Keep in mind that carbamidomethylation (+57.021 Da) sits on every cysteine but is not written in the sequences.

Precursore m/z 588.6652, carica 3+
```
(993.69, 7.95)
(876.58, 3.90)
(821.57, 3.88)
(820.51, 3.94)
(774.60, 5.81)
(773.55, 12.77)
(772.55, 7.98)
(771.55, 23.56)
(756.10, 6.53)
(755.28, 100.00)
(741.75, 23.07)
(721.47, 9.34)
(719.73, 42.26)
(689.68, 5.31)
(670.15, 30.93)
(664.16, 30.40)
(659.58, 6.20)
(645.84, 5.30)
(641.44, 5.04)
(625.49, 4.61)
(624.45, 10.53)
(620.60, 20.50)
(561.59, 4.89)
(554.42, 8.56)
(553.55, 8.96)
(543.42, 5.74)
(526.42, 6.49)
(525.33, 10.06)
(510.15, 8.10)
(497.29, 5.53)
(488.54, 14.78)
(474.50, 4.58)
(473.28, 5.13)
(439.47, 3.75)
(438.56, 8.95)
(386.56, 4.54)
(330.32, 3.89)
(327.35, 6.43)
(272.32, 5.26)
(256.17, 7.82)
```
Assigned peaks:
* 438.56 = y4
* 525.33 = y5
* 624.45 = y6
* 771.55 = y7
* 386.56 = y7^2
* 543.42 = y10^2
* 670.15 = y12^2
* 719.73 = y13^2
* 755.28 = y14^2
* 256.17 = b2
* 327.35 = b3
* 993.69 = b9
* 497.29 = b9^2
* 620.60 = b11^2
* 664.16 = b12^2
* 876.58 = b8-18
* 488.54 = b9-18^2
* 625.49 = y6 iso1
* 772.55 = y7 iso1
Proposed peptide: (+27.99)-QVAVRPQSVFVSPPPK
Chance of being right: 85%
Modifications: formylation on the N-terminus | Matched intensity: 70% | Bonds covered: 8 of 15 | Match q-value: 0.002 | Protein's organism: Homo sapiens | Measured neutral mass: 1762.974 Da | Residues whose order the peaks leave open: Q1-V2, R5-P6, Q7-V9, P13-K16

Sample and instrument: Sample from Homo sapiens. BioID proximity biotinylation was used to map the in-cell neighbours of the invadopodia protein Tks5 in MDA-MB-231 breast cancer cells seeded on gelatin. Biotinylated proteins captured from cells expressing full-length Tks5-BirA*, PX-domain-deleted Tks5-BirA* (short form, not localized to invadopodia) or BirA* alone were compared by label-free quantification, with biological duplicates each injected three times. Experimental condition: strain: MDA-MB-231; material: cells; extract: avidin pulldown of biotinylated proteins. Enzyme used for proteolysis: trypsin. Analysis was carried out on LTQ Orbitrap Velos. Fragment m/z values are accurate only to about 0.5.